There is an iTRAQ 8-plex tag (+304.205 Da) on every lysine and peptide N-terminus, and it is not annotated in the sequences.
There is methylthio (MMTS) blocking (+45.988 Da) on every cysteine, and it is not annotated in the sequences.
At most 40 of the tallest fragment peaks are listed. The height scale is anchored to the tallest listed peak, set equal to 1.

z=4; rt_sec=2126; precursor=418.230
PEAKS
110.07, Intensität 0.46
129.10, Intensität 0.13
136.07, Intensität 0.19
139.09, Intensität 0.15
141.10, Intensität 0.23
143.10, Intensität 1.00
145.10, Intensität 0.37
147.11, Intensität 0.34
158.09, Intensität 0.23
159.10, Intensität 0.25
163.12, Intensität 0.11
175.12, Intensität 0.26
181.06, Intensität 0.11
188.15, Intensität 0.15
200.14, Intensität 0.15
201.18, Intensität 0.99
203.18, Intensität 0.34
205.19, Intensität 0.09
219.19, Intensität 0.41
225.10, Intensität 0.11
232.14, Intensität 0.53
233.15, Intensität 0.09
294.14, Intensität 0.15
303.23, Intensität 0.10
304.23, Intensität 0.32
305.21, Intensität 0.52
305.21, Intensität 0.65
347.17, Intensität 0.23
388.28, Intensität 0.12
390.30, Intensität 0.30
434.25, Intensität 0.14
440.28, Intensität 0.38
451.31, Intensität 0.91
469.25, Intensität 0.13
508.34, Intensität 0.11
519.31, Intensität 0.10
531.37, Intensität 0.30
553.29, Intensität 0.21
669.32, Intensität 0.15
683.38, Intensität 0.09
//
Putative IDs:
1. LIQNLDANHDGR (strong)
Molecular formula: C63[13C]7H116N23[15N]O23 | Intensity explained: 27% | Bonds covered: 5 of 11 | Protein: Protein S100-A16 (S100A16, Q96FQ6) | Species: Homo sapiens | Stretches of unproven order: L1-I2, Q3-D6, A7-H9
Marked peaks:
175.12	y1
232.14	y2
347.17	y3
669.32	y6
531.37	b2
158.09	y1-17
390.30	a1
110.07	imm(H)
305.21	cleaved tag

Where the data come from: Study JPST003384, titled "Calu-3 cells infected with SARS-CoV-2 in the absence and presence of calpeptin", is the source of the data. The sample material stems from Homo sapiens. The sample: strain: Calu-3; material: cells. The protein sample was treated with trypsin for digestion. Instrument = TripleTOF 5600.